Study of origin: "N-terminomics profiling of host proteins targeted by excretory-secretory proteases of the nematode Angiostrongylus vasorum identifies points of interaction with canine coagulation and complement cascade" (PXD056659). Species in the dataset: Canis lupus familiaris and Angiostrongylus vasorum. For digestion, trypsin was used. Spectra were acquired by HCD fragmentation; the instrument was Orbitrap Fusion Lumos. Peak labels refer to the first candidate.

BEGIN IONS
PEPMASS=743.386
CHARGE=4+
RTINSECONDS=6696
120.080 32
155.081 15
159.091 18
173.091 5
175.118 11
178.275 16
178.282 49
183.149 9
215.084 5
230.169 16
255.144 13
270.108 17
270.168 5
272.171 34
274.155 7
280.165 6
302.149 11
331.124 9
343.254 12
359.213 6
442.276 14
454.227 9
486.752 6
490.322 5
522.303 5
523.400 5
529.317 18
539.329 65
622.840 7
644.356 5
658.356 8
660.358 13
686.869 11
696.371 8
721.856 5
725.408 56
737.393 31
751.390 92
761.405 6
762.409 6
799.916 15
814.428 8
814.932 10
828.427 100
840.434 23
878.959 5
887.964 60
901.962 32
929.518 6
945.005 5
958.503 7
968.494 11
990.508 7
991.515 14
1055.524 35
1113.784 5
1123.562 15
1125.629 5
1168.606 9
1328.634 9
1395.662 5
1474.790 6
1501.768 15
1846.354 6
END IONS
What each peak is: y(1) (175.118); y(2) (272.171); y(4) (442.276); y(5) (539.329); y(5)²⁺ (270.168); y(6) (725.408); y(7) (840.434); y(8) (968.494); y(9) (1055.524); y(10) (1168.606); b(1) (343.254); b(2) (490.322); b(6)²⁺ (522.303); b(9)²⁺ (622.840); b(10)²⁺ (658.356); b(11)²⁺ (686.869); b(12) (1501.768); b(12)²⁺ (751.390); b(13)²⁺ (799.916); b(14)²⁺ (828.427); b(15)²⁺ (901.962); b(16)²⁺ (958.503); b(19)²⁺ (1123.562); y(2)-NH3 (255.144); b(5)-NH3 (929.518); internal PG (155.081); internal PGF (302.149); internal SQD (331.124); Imm-F (120.080); Imm-W (159.091); tag ion (230.169)
Possible sequences:
- (+229.16)-LFWNRPSGGAGEPGFISQDWPGLPR, probability 0.99
Backbone bonds with an ion: 18 of 24
Termini: one end was not made by the enzyme
Residues the ladder does not order: W3-P6, S7-G9, G22-L23